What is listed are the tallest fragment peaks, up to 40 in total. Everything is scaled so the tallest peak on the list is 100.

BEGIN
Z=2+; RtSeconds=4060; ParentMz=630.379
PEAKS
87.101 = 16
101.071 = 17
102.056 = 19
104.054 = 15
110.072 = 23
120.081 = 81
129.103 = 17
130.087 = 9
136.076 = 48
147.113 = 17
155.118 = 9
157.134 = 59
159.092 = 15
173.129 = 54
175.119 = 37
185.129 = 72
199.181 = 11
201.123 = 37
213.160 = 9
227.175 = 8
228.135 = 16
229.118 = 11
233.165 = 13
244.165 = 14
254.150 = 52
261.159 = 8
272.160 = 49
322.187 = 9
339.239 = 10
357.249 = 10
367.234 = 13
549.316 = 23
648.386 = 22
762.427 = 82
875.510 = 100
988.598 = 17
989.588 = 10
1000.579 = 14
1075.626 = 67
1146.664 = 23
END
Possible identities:
* IASILNVNIFR (prob. 80%)
* IASILNVNLFR (prob. 20%)
Precursor neutral mass: 1258.743 Da
Annotation (top candidate):
m/z 120.081: imm F
m/z 157.134: a2
m/z 173.129: internal-SI-CO
m/z 175.119: y1
m/z 185.129: b2
m/z 199.181: internal-IL-CO
m/z 201.123: internal-SI
m/z 227.175: internal-IL
m/z 228.135: internal-LN
m/z 233.165: internal-IF-CO
m/z 244.165: a3
m/z 254.150: b3-H2O
m/z 261.159: internal-IF
m/z 272.160: b3
m/z 322.187: y2
m/z 367.234: b4-H2O
m/z 549.316: y4
m/z 648.386: y5
m/z 762.427: y6
m/z 875.510: y7
m/z 988.598: y8
m/z 1075.626: y9
m/z 1146.664: y10

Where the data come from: The digesting enzyme was trypsin. How were the ions fragmented? By HCD.